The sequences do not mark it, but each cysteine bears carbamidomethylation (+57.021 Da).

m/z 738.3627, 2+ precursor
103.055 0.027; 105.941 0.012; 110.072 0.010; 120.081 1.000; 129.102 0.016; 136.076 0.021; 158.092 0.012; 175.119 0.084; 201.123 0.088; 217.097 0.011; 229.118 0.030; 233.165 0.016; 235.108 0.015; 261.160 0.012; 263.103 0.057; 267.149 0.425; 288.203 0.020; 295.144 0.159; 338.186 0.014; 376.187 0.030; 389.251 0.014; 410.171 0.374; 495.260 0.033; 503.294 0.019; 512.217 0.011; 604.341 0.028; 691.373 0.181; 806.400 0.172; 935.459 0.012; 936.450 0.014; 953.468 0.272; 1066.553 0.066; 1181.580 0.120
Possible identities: {"FFDIFDSTNTLR": "99%"}
Monoisotopic mass: 1474.7092 Da | Mass error: +1.1 ppm | Protein: oligopeptidase A (prlC, B6EP81) | Protein positions: 393-404 | Neutral mass: 1474.711 Da
Peak labels: 120.08 imm F | 267.15 a2+ | 410.17 b3+ | 953.47 y8+ | 691.37 y6+ | 806.40 y7+ | 295.14 b2+ | 1181.58 y10+ | 201.12 int(DI-CO) | 175.12 y1+ | 1066.55 y9+ | 263.10 int(FD) | 376.19 int(FDI) | 229.12 int(DI) | 604.34 y5+ | 288.20 y2+ | 503.29 y4+ | 233.17 int(IF-CO) | 235.11 int(FD-CO) | 389.25 y3+ | 936.45 y8-NH3+ | 935.46 y8-H2O+ | 261.16 int(IF) | 158.09 y1-NH3+

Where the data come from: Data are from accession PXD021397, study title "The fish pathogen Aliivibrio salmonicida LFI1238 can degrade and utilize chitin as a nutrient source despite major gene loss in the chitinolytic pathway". Derived from Aliivibrio salmonicida LFI1238. Conditions of this sample: strain: LFI1238; medium: minimal medium with 1% beta-chitin as sole carbon source; time: mid-exponential phase. Proteins were subjected to digestion with trypsin. Acquisition: HCD on Q Exactive.